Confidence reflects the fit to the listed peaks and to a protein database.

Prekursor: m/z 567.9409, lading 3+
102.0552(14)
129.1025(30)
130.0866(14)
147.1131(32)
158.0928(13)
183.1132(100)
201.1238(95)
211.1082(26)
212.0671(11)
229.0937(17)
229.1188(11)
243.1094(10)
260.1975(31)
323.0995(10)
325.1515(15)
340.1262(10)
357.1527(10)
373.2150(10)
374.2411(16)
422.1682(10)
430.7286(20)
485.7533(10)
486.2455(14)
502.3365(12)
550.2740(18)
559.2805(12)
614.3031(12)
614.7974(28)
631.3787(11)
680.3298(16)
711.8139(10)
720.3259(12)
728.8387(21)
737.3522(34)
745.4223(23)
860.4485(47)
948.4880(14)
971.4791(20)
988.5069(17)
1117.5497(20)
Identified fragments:
y1: 147.1131
y2: 260.1975
y3: 374.2411
y4: 502.3365
y5: 631.3787
y6: 745.4223
y6^2+: 373.2150
y7: 860.4485
y7^2+: 430.7286
y8: 988.5069
y9: 1117.5497
y9^2+: 559.2805
y11^2+: 680.3298
y12^2+: 737.3522
b2: 229.1188
y1-H2O: 129.1025
y1-NH3: 130.0866
y8-NH3: 971.4791
y8-H2O^2+: 485.7533
y8-NH3^2+: 486.2455
y9-H2O^2+: 550.2740
y10-H2O^2+: 614.3031
y10-NH3^2+: 614.7974
y12-NH3^2+: 728.8387
b2-H2O: 211.1082
b3-H2O: 325.1515
a1: 102.0552
a2: 201.1238
int NN: 229.0937
int NQ: 243.1094
int NNQ: 357.1527
What it could be: {"EVNNQEQN[Deamidated]NEKNLK": "secure, 98%"}
Mods: deamidation on N8 | Theoretical neutral mass: 1700.7966 Da | Precursor error: +2.5 ppm | Residues whose order the peaks leave open: E1-V2, N4-Q5

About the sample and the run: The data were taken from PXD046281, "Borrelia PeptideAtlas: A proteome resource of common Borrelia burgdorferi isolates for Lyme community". Source organism: Borreliella burgdorferi. Conditions of this sample: run type: fraction series; strain: B31-5A4; extract: total proteome, high pH reversed-phase fractionation; fraction: fraction 4.